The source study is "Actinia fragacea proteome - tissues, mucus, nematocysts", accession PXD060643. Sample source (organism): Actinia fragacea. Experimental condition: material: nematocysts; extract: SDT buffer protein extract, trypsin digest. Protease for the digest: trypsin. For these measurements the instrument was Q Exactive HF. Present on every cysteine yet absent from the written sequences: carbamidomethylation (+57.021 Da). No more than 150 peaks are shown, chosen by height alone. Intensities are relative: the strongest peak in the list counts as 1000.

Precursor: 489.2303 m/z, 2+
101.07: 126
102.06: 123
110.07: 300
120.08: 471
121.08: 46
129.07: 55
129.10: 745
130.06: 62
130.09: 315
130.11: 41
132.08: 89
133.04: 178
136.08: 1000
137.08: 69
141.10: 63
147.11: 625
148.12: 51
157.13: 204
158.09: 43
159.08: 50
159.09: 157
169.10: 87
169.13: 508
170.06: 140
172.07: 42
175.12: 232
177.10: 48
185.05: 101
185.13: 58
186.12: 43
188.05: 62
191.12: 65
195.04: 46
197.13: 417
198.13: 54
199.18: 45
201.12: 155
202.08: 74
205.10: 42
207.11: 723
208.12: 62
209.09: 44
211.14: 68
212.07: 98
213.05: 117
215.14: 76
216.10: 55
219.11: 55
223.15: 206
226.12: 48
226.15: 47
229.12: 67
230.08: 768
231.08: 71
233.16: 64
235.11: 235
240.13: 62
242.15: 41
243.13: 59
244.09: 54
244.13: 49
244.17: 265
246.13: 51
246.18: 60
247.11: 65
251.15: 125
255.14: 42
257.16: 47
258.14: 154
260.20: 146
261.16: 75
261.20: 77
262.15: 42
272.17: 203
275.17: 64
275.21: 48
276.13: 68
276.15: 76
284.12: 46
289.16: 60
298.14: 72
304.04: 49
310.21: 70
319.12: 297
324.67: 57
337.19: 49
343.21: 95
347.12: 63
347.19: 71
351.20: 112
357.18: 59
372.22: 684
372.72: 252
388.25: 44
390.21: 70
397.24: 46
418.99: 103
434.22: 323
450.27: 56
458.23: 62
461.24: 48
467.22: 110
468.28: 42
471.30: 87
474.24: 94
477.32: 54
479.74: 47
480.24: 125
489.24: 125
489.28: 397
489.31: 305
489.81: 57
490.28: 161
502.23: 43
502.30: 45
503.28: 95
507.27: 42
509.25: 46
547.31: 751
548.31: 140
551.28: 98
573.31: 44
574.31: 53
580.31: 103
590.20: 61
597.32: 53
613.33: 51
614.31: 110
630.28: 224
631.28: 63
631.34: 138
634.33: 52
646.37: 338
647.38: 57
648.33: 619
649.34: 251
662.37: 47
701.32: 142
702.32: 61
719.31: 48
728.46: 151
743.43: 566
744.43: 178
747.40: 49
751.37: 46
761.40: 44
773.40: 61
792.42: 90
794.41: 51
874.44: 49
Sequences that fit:
* CWQDLQK (probable)
Modified residues: only the fixed ones
Molecular formula: C42H64N12O13S
Explained intensity: 16%
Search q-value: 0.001
Protein: Homogentisate 1,2-dioxygenase (LOC116303950, A0A6P8IQS8)
Residues: 422-428
Fragment ions: y1 at 147.11, y2 at 275.17, y3 at 388.25, y4 at 503.28, y5 at 631.34, b2 at 347.12, b4 at 590.20, y1-H2O at 129.10, y1-NH3 at 130.09, y2-H2O at 257.16, y2-NH3 at 258.14, y5-H2O at 613.33, y5-NH3 at 614.31, a1 at 133.04, a2 at 319.12, immonium Q at 101.07, immonium W at 159.09, y1-H2O M+1 at 130.11, y1 M+1 at 148.12